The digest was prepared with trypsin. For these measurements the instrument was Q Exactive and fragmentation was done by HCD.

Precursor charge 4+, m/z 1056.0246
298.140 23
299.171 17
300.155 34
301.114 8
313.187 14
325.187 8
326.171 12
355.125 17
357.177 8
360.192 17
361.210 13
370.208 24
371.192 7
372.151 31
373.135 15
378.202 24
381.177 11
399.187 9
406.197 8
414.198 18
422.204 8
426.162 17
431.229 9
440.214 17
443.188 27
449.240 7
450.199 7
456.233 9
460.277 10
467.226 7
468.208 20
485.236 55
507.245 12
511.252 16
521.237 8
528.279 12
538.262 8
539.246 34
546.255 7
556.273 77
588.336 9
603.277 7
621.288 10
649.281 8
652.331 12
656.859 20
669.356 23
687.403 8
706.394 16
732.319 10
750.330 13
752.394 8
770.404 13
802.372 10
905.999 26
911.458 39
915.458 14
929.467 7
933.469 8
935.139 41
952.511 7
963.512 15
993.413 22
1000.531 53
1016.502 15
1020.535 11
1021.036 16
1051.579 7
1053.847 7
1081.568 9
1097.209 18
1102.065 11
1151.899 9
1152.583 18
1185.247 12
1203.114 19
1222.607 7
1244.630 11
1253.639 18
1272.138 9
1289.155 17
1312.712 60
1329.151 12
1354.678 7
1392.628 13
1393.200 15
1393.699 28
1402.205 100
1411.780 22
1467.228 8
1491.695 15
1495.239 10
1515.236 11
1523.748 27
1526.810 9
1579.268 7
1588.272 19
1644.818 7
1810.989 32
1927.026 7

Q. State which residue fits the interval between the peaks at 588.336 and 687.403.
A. Delta = 99.067; match: valine (V) (residue mass 99.068).

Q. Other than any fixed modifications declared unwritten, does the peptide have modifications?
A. Yes, namely deamidation on N23.

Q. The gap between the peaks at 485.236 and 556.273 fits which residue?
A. Delta = 71.037; match: alanine (A) (residue mass 71.037).

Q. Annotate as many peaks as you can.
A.
y3 +VDK: 361.21
y4 +V: 460.28
y5 +Q: 588.34
y6 +V: 687.40
y9 +PSE: 1000.53
y12 +PSK: 1312.71
y12^2+: 656.86
y13 +V: 1411.78
y13^2+: 706.39
y14 +D: 1526.81
y17 +GVK: 1810.99
y17^2+: 906.00
y18^2+ +N[Deamidated]: 963.51
y19^2+ +N: 1020.54
y20^2+ +Y: 1102.07
y21^2+ +T: 1152.58
y22^2+ +T: 1203.11
y23^2+ +T: 1253.64
y24^2+ +A: 1289.16
y26^2+ +PE: 1402.21
y26^3+: 935.14
y28^2+ +GE: 1495.24
y29^2+ +G: 1523.75
y30^2+ +E: 1588.27
y31^2+ +L: 1644.82
y34^3+ +ITY: 1222.61
b3 +DAI: 300.16
b4 +N: 414.20
b5 +A: 485.24
b6 +A: 556.27
b7 +I: 669.36
b8 +T: 770.40
b9 +Y: 933.47
y23-H2O^2+: 1244.63
y26-H2O^2+: 1393.20
y26-NH3^2+: 1393.70
y29-NH3^2+: 1515.24
y30-H2O^2+: 1579.27
b5-H2O: 467.23
b5-NH3: 468.21
b6-H2O: 538.26
b6-NH3: 539.25
b7-NH3: 652.33
b8-H2O: 752.39
b9-H2O: 915.46
a6: 528.28
internal PEA: 298.14
internal AIN: 299.17
internal PSK: 313.19
internal EVQ: 357.18
internal ITY-H2O: 360.19
internal AINA: 370.21
internal EGGE: 373.14
internal ITY: 378.20
internal PEAT: 399.19
internal YLE: 406.20
internal AITY: 449.24
internal TYLE: 507.25
y19^2+ isotope: 1021.04

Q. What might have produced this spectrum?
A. DAINAAITYLEGGEPEATTTYNN[Deamidated]GVKDVPSKPSEVQVVDK [0.98]

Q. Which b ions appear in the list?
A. b3, b4, b5, b6, b7, b8 and b9.

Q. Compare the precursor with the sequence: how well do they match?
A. Error +1.1 ppm vs. calculated m/z 1056.0235.